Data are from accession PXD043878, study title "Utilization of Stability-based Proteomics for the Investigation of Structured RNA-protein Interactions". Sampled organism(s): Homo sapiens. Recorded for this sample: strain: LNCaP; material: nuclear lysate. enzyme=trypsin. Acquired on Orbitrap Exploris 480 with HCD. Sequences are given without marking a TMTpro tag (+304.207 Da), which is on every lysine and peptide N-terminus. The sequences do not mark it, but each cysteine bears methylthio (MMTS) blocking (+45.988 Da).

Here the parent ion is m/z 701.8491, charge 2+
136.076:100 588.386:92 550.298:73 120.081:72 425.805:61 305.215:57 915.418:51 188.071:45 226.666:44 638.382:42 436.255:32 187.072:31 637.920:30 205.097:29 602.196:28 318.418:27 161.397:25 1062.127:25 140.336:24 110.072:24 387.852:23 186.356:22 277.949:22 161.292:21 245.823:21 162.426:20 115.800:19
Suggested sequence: MNYSDAIVW
Confidence: 0.99
Precursor mass error: -6.2 ppm; Backbone bonds with an ion: 4 of 8; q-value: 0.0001; Protein match: Asparagine--tRNA ligase, cytoplasmic (NARS1, O43776); Organism: Homo sapiens; Precursor neutral mass: 1401.684 Da; Termini: one end was not made by the enzyme; Residues whose order the peaks leave open: Y3-D5, A6-V8
Annotation: 136.076 -> immonium Y, 205.097 -> y1+, 305.215 -> tag ion, 436.255 -> b1+, 550.298 -> b2+, 915.418 -> b5+